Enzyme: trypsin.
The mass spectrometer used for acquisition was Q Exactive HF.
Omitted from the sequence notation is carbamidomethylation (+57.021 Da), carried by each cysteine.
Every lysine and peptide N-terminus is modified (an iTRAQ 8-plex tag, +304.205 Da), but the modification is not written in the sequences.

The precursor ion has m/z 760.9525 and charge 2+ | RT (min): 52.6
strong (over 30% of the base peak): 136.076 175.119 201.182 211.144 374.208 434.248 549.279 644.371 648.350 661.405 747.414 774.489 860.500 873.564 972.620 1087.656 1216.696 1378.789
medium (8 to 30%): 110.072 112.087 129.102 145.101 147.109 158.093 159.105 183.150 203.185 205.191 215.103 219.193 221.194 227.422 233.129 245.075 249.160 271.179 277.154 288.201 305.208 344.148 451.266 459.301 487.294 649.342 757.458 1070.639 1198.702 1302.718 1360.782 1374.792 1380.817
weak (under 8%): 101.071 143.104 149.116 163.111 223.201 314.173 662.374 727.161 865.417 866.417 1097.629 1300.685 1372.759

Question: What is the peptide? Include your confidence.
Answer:
- EDVVLPIYLR (0.99)

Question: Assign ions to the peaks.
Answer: 549.279 b2, 175.119 y1, 972.620 y8, 661.405 y5, 648.350 b3, 434.248 b1, 747.414 b4, 1087.656 y9, 860.500 b5, 774.489 y6, 374.208 PIY internal, 136.076 immonium Y, 211.144 LP internal, 873.564 y7, 644.371 y5-NH3, 183.150 LP-CO internal, 277.154 IY internal, 1070.639 b7, 451.266 y3, 487.294 LPIY internal, 158.093 y1-NH3, 249.160 IY-CO internal, 288.201 y2, 112.087 immonium R-NH3, 757.458 y6-NH3, 271.179 y2-NH3, 215.103 DV internal, 314.173 DVV internal

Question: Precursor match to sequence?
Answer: By calculation the m/z is 760.9531, which means an error of -0.8 ppm.

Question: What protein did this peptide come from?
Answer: ubiquitinyl hydrolase 1 (USP11, A0A452F049), residues 568 to 577; the same sequence is also encoded elsewhere (other genes: 2).

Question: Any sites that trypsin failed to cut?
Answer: No, none.

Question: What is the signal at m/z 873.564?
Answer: The signal at m/z 873.564 is annotated y7: the last 7 residues (VLPIYLR), charge 1+.